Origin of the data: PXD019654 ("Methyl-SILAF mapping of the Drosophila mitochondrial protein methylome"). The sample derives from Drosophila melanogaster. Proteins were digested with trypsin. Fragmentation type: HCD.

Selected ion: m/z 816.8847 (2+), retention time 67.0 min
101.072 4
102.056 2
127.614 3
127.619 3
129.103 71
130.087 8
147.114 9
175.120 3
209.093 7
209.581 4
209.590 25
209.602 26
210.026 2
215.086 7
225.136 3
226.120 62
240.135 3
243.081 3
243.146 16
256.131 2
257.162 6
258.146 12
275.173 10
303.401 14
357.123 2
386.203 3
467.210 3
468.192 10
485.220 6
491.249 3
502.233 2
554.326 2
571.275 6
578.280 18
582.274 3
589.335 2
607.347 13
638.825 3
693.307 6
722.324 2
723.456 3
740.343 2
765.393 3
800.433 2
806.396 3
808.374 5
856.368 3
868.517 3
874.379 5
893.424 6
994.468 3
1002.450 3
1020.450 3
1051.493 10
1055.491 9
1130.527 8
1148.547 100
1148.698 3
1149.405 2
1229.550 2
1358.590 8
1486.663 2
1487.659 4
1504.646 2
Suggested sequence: C[+39.9949]VNKPGTSLDSSEQK
Probability: 0.70
Explained peaks: 101.072 = Q immonium | 102.056 = E immonium | 129.103 = y_1-H2O | 130.087 = y_1-NH3 | 147.114 = y_1 | 215.086 = a_2 | 243.081 = b_2 | 243.146 = int. NK | 256.131 = int. PGT | 257.162 = y_2-H2O | 258.146 = y_2-NH3 | 275.173 = y_2 | 357.123 = b_3 | 386.203 = y_3-H2O | 467.210 = b_4-H2O | 468.192 = b_4-NH3 | 485.220 = b_4 | 491.249 = y_4 | 571.275 = int. PGTSLD | 578.280 = y_5 | 582.274 = b_5 | 638.825 = y_12++ | 693.307 = y_6 | 722.324 = b_7-H2O | 740.343 = b_7 | 806.396 = y_7 | 808.374 = p-NH3++ | 893.424 = y_8 | 994.468 = y_9 | 1051.493 = y_10 | 1055.491 = b_10 | 1130.527 = y_11-H2O | 1148.547 = y_11 | 1229.550 = b_12 | 1358.590 = b_13 | 1486.663 = b_14 | 1487.659 = b_14 iso1